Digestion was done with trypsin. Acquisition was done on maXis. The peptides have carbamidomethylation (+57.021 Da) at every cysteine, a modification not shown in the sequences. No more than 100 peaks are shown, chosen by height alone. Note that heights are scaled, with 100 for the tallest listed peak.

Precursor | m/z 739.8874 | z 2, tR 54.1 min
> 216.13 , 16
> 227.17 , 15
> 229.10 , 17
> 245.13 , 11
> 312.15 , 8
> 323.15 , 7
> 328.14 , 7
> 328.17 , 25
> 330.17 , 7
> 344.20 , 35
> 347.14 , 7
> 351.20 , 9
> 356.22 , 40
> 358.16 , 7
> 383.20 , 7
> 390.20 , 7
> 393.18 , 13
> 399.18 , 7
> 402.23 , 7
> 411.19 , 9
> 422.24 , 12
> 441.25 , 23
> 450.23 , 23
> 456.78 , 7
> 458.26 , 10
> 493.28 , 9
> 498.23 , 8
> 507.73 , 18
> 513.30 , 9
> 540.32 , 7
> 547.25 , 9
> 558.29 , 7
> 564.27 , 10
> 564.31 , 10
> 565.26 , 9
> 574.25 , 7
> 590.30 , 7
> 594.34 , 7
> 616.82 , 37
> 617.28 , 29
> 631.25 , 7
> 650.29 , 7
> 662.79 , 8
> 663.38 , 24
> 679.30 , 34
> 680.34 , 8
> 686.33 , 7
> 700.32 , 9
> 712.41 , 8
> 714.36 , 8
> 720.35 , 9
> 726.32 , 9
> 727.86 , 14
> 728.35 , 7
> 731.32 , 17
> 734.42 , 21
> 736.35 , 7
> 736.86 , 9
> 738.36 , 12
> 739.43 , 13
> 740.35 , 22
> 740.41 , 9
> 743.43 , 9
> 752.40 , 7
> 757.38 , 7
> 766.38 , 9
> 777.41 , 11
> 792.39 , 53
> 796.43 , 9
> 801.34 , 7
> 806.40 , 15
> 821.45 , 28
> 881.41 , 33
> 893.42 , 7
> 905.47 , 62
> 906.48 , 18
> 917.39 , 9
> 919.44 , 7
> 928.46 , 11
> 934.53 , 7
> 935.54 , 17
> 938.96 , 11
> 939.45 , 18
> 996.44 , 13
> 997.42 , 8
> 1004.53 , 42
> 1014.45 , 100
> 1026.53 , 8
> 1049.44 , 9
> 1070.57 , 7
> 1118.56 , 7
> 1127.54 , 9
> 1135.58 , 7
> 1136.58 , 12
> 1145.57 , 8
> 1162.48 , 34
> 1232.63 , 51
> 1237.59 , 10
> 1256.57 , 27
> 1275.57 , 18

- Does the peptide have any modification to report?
  No modifications to list.

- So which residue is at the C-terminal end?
  Arginine, R.

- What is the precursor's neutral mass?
  1477.760 Da; that is (m/z − 1.00728) times 2.

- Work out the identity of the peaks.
  450.23 [y4], 565.26 [y5 +D], 679.30 [y6 +N], 792.39 [y7 +L], 905.47 [y8 +I], 1004.53 [y9 +V], 1135.58 [y10 +M], 1232.63 [y11 +P], 616.82 [y11 2+], 344.20 [b3 +VFP], 547.25 [y5-H2O], 328.17 [internal-PMV], 441.25 [internal-PMVI], 906.48 [y8 iso1]

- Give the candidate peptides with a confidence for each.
  VFPMVILNDSSTR - 0.99

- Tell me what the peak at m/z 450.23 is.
  The ion y4 gives the peak at m/z 450.23; it corresponds to the last 4 residues (SSTR), charge 1+.

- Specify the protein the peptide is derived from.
  (thale cress) hypothetical protein (AT9943_LOCUS15273, A0A7G2EYQ5), residues 1255 to 1267 (not unique: other genes encoding it, 4).

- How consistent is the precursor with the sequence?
  Error +0.2 ppm vs. calculated m/z 739.8872.

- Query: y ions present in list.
  y4, y5, y6, y7, y8, y9, y10 and y11.